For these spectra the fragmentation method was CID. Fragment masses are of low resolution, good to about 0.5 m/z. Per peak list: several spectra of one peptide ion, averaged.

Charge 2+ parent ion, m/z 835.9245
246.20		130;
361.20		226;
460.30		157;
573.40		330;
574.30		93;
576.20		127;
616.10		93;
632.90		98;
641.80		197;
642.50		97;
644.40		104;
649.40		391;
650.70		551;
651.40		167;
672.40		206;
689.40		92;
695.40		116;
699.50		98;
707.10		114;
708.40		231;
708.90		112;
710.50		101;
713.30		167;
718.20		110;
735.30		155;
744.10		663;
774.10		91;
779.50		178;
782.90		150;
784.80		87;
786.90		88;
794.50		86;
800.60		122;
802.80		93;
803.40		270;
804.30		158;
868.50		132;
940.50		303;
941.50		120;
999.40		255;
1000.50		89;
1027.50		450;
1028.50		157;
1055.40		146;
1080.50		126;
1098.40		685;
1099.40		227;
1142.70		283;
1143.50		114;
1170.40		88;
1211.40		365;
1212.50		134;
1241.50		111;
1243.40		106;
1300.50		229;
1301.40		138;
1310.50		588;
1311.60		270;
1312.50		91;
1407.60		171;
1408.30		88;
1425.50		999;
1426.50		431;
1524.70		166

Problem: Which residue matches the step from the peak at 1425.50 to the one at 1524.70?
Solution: Difference 99.20, in line with valine (V) (residue mass 99.07).

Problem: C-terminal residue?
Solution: K = lysine.

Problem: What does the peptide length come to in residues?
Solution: Peptide length = 16 residues.

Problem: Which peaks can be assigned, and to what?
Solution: y_2 +VK (246.20), y_3 +D (361.20), y_4 +V (460.30), y_5 +L (573.40), y_6 +V (672.40), y_7 +M (803.40), y_8 +H (940.50), y_9 +S (1027.50), y_12 +GTD (1300.50), y_12^2+ (650.70), y_13^2+ +D (708.40), y_14^2+ +A (744.10), y_15^2+ +A (779.50), b_10 (999.40), b_11 +V (1098.40), b_12 +L (1211.40), b_13 +V (1310.50), b_14 +D (1425.50), b_15 +V (1524.70), b_8-H2O (713.30), b_11-H2O (1080.50), b_14-H2O (1407.60), y_5 iso1 (574.30), y_7 iso1 (804.30), y_8 iso1 (941.50), b_10 iso1 (1000.50), y_9 iso1 (1028.50), b_11 iso1 (1099.40), b_12 iso1 (1212.50), y_12 iso1 (1301.40), b_13 iso1 (1311.60), b_14 iso1 (1426.50)

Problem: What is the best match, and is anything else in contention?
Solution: LAADGTDSHMVLVDVK [99%]